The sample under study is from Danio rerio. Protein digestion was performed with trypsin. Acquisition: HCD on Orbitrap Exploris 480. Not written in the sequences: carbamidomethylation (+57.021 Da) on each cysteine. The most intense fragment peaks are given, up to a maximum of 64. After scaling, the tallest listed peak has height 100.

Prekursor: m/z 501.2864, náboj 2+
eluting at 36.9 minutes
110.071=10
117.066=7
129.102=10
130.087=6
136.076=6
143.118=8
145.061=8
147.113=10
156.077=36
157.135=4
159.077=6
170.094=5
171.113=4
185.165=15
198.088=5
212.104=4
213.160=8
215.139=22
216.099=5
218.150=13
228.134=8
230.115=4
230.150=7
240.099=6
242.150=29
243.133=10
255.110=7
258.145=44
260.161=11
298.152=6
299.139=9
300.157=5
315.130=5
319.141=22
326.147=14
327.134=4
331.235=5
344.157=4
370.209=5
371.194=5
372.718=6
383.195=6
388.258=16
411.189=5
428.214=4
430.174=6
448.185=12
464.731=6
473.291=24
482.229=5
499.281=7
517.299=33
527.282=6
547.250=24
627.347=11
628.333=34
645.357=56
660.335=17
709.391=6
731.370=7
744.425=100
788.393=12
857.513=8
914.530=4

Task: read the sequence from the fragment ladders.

Precursor (2+) at m/z 501.2864: neutral mass 1000.558 Da.

Here is the y series, read from the C-terminus and starting from water plus a proton (19.018):
y1 147.113: +128.095 = K
y2 218.150: +71.037 = A
y3 331.235: +113.085 = L/I
y4 388.258: +57.023 = G
y5 517.299: +129.041 = E
y6 645.357: +128.058 = Q
y7 744.425: +99.068 = V
y8 857.513: +113.088 = L/I
y9 914.530: +57.017 = G
What remains between the final y ion and the whole peptide (MH+)? 87.04 = S

b series read N-terminus first; origin at a proton (1.007):
b2 145.061: +144.054 = a gap consistent with G + S
b3 258.145: +113.084 = L/I

With a calculated mass of 1000.555 Da, SGIVQEGLAK is the matched peptide. Caveat: nothing in these steps tells L from I.

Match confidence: 0.99
Fragment annotation: {"y1": 147.113, "y2": 218.150, "y3": 331.235, "y4": 388.258, "y5": 517.299, "y6": 645.357, "y7": 744.425, "y7²⁺": 372.718, "y8": 857.513, "y9": 914.530, "b2": 145.061, "b3": 258.145, "y1-H2O": 129.102, "y1-NH3": 130.087, "y6-H2O": 627.347, "y6-NH3": 628.333, "a2": 117.066, "a3": 230.150, "internal-GI-CO": 143.118, "internal-GI": 171.113, "internal-IV-CO": 185.165, "internal-IV": 213.160, "internal-VQ": 228.134, "internal-GLA": 242.150, "internal-EGL": 300.157, "internal-QEG": 315.130, "internal-EGLA": 371.194, "internal-QEGL": 428.214}